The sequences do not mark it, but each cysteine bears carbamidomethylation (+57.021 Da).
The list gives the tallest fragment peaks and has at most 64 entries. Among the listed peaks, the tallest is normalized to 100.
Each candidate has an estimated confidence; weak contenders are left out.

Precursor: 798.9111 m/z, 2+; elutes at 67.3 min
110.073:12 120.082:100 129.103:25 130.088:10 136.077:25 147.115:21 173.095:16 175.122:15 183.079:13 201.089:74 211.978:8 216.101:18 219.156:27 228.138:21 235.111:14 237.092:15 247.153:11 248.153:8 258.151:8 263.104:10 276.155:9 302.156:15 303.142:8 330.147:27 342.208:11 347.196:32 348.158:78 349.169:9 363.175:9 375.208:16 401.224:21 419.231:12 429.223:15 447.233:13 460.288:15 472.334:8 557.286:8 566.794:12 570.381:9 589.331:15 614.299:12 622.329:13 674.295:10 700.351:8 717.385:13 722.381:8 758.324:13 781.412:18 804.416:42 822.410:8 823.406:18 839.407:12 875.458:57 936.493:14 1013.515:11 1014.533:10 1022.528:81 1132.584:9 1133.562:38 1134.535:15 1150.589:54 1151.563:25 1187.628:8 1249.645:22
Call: EAFVQFASQEIAEK
ID confidence: 0.50
Not ruled out: EAFVQFASQELAEK (0.50)
Mass alone cannot separate the I and L versions.
Neutral mass: 1595.808 Da
Annotation (top candidate): imm(F) 120.082, y(1)-18 129.103, y(1)-17 130.088, y(1) 147.115, a(2) 173.095, b(2)-18 183.079, b(2) 201.089, SQ internal 216.101, VQ internal 228.138, y(2)-18 258.151, y(2) 276.155, b(3)-18 330.147, y(3) 347.196, b(3) 348.158, FVQ internal 375.208, a(4) 419.231, y(8)-18(2+) 429.223, b(4) 447.233, y(4) 460.288, b(5)-18 557.286, y(10)-18(2+) 566.794, y(5) 589.331, y(6)-17 700.351, y(6) 717.385, y(7) 804.416, y(8) 875.458, y(9) 1022.528, y(10)-18 1132.584, y(10)-17 1133.562, y(10) 1150.589, y(11) 1249.645

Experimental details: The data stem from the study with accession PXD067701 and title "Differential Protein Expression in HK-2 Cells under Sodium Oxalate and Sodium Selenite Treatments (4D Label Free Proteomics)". This sample is of Homo sapiens origin. Experimental condition: strain: HK-2; material: cells; treatment: sodium oxalate. Proteolysis was carried out with trypsin. Instrument: Q Exactive, HCD.